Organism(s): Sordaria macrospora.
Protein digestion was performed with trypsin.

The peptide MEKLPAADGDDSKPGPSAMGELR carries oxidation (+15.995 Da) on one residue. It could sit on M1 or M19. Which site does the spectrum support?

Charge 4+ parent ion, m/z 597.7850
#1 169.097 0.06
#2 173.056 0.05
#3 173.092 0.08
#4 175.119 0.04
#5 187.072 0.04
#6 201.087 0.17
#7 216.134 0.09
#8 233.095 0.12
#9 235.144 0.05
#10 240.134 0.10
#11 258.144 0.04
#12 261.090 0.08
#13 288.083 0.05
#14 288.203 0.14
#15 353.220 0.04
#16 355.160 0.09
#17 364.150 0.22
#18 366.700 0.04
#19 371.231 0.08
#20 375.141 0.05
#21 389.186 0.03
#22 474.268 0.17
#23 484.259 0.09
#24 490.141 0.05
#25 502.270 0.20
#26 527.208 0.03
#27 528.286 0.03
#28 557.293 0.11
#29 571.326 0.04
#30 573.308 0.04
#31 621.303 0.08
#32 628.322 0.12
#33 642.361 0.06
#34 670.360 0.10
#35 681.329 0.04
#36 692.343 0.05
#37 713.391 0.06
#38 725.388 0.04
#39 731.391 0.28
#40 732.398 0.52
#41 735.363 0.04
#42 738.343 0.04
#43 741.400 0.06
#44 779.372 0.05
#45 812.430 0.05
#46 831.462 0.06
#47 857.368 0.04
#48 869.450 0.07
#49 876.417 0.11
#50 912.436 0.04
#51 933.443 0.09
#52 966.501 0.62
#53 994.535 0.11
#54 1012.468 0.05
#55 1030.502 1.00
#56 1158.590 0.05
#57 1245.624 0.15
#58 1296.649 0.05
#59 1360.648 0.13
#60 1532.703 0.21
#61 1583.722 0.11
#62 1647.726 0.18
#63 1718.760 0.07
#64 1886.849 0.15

Supporting ion data: b4 at 502.270, y10 at 1030.502 and y15 at 1532.703. Fit: M19, not M1. It is on M19, making the peptide MEKLPAADGDDSKPGPSAM(ox)GELR.

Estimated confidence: 0.99
Annotation:
169.10  PA internal
173.06  DG internal
175.12  y1
187.07  AD internal
216.13  SK internal
233.10  a2
240.13  PAA internal
258.14  EK internal
261.09  b2
288.08  DGD internal
288.20  y2
353.22  LPAA internal
355.16  PAAD internal
371.23  EKL internal
389.19  b3
474.27  y4
484.26  b4-H2O
502.27  b4
527.21  PAADGD internal
621.30  y5
642.36  a6
670.36  b6
692.34  y6
738.34  y14 2+
741.40  b7
779.37  y7
812.43  y8-CH4SO
869.45  y9-CH4SO
876.42  y8
933.44  y9
966.50  y10-CH4SO
1030.50  y10
1158.59  y11
1245.62  y12
1296.65  y13-CH4SO
1360.65  y13
1532.70  y15
1583.72  y16-CH4SO
1647.73  y16
1718.76  y17
1886.85  y19